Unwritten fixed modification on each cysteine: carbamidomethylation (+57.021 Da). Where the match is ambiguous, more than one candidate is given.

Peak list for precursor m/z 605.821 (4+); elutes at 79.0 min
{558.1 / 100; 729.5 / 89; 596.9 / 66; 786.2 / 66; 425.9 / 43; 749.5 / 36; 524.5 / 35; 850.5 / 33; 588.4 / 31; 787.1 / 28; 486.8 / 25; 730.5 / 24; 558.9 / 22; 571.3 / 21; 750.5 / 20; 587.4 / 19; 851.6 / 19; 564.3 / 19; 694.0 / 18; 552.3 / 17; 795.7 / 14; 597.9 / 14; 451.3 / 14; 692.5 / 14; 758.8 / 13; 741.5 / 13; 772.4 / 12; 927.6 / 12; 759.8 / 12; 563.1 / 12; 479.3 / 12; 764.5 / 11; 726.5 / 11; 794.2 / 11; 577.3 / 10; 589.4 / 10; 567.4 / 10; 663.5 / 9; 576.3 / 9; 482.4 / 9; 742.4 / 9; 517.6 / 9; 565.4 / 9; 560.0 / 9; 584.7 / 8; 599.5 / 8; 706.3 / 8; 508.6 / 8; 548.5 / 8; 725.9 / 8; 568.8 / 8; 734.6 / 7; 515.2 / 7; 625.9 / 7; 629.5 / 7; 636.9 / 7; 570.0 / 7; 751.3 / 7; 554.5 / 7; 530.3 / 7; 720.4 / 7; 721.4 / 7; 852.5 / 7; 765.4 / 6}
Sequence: EFRGQHFILEEAITGDFALVK
Assignment confidence: firm, 99%
Formula: C112H170N28O32
Intensity explained: 43%
Backbone bonds with an ion: 6 of 20
Source protein: Succinyl-CoA:3-ketoacid coenzyme A transferase 1, mitochondrial (Oxct1, B2GV06)
Measured neutral mass: 2419.255 Da
Order taken from the database: E1-E10, D16-K21
Ions assigned:
558.1	b14^3
729.5	b12^2
786.2	b13^2
425.9	y8^2
749.5	y7
524.5	b13^3
850.5	y8
750.5	y7 iso1
851.6	y8 iso1
694.0	b11^2
692.5	y6
577.3	y5 or b15^3
629.5	b10^2

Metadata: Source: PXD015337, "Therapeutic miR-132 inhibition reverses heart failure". Material from Rattus norvegicus was analysed. Conditions of this sample: material: neonatal rat cardiomyocytes, membrane protein fraction. The peptides result from digestion with trypsin. The peptides were measured on Orbitrap Fusion Lumos. MS2 resolution: low (0.5 m/z tolerance).